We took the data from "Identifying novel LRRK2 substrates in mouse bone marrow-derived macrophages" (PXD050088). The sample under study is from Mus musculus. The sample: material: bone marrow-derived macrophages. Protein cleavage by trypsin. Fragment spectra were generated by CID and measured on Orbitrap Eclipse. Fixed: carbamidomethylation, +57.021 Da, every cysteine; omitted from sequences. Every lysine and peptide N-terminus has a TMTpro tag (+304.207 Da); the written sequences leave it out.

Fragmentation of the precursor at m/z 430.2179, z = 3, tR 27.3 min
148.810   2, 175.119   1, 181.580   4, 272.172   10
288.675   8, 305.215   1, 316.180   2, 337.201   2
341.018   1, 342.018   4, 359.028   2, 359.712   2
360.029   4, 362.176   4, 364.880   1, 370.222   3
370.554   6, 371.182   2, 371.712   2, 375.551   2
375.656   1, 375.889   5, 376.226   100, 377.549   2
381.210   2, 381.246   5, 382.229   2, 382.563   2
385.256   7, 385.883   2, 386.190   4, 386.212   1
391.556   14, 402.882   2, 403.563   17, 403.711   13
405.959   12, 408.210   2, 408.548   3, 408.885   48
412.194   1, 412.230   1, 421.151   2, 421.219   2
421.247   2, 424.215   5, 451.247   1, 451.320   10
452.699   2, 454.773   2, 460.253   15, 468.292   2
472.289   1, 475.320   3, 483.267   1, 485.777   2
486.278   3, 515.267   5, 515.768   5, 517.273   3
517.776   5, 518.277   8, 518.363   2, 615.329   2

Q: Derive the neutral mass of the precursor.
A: Taking the proton mass 1.00728 off the m/z and then multiplying by 3 gives 1287.632 Da.

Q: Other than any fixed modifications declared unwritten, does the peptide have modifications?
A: Yes (oxidation on M3 and phosphorylation on T4).

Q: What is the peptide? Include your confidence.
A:
1. RDM[+15.9949]T[+79.9663]IPR, 99%

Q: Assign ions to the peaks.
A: 408.885 (precursor-CH4SO^3) | 460.253 (b5-H3PO4^2) | 403.711 (b4-H3PO4^2) | 272.172 (y2) | 288.675 (b2^2) | 385.256 (y3) | 424.215 (precursor-H2O^3) | 615.329 (y5-H3PO4) | 468.292 (y4-H3PO4) | 452.699 (b4^2) | 305.215 (whole tag) | 175.119 (y1)

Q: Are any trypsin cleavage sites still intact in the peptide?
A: Cleavage was missed after R1, for a total of 1.

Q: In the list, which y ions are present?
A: y1, y2 and y3.

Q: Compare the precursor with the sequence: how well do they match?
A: The theoretical m/z is 430.2183, which gives an error of -1.0 ppm.

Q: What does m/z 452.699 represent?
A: Assignment for m/z 452.699: b4^2, i.e. the first 4 residues (RDMT), charge 2+.